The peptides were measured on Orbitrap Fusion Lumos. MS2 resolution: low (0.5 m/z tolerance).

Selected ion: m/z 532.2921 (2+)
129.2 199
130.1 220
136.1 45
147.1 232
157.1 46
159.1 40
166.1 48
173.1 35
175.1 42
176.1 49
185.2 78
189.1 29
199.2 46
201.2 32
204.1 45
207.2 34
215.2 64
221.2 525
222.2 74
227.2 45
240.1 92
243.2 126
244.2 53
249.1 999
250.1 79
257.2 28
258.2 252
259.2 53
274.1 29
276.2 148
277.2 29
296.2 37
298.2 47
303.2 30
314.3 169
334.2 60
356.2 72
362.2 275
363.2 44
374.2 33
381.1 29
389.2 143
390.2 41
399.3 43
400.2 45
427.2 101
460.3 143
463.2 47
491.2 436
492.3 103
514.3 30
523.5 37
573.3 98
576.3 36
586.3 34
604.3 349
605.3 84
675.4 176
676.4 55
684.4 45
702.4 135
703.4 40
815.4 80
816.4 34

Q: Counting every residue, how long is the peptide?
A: Peptide length = 9 residues.

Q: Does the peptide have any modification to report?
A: Yes; ammonia loss on the N-terminus.

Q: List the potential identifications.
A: {"[Ammonia-loss]-QHIELALEK": "99%"}

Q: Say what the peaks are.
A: 249.1 (b2); 221.2 (a2); 491.2 (b4); 604.3 (b5); 362.2 (b3); 258.2 (y2-H2O); 147.1 (y1); 130.1 (y1-NH3); 129.2 (y1-H2O); 675.4 (b6); 276.2 (y2); 460.3 (y4); 389.2 (y3); 702.4 (y6); 492.3 (b4 isotope); 573.3 (y5); 605.3 (b5 isotope); 815.4 (y7); 334.2 (a3); 676.4 (b6 isotope); 463.2 (a4); 684.4 (y6-H2O); 363.2 (b3 isotope); 390.2 (y3 isotope); 703.4 (y6 isotope); 576.3 (a5); 586.3 (b5-H2O); 816.4 (y7 isotope)

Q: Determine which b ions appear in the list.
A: b2, b3, b4, b5 and b6.

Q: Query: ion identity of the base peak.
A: Ion: b2. m/z: 249.1. Corresponds to the first 2 residues (QH), charge 1+.

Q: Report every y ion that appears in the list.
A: y1, y2, y3, y4, y5, y6 and y7.

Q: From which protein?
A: MICOS complex subunit Mic60 (Immt, Q8CAQ8), residues 427 to 435.